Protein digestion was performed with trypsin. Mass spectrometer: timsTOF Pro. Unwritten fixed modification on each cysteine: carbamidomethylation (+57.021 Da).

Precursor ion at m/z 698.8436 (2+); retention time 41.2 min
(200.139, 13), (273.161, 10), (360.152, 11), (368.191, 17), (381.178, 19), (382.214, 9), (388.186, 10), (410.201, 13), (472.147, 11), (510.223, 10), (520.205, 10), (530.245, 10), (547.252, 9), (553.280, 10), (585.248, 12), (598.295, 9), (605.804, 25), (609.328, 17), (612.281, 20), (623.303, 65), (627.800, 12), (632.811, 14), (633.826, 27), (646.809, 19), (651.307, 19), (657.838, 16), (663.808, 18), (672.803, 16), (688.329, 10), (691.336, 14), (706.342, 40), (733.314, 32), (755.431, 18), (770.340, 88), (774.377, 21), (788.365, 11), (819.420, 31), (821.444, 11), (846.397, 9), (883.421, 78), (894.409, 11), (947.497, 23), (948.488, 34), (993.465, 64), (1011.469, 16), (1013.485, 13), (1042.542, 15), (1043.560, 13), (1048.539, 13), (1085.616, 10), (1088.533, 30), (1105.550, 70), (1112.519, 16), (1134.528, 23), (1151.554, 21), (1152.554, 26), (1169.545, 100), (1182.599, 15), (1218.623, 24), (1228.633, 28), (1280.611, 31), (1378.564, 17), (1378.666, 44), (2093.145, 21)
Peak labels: 200.139 -> a2+ | 368.191 -> b4-H2O+ | 381.178 -> y3+ | 510.223 -> y4+ | 609.328 -> b6-H2O+ | 623.303 -> y5+ | 632.811 -> y11-H2O++ | 706.342 -> y6-CH4SO+ | 770.340 -> y6+ | 774.377 -> b7+ | 819.420 -> y7-CH4SO+ | 883.421 -> y7+ | 993.465 -> y8-H2O+ | 1105.550 -> y10-CH4SO+ | 1112.519 -> y9+ | 1169.545 -> y10+
Top hit: NLGTQLM[Oxidation]LEM[Oxidation]SK (confident)
Formula: C57H101N15O21S2
Cleavages seen: 7 of 11
Precursor neutral mass: 1395.673 Da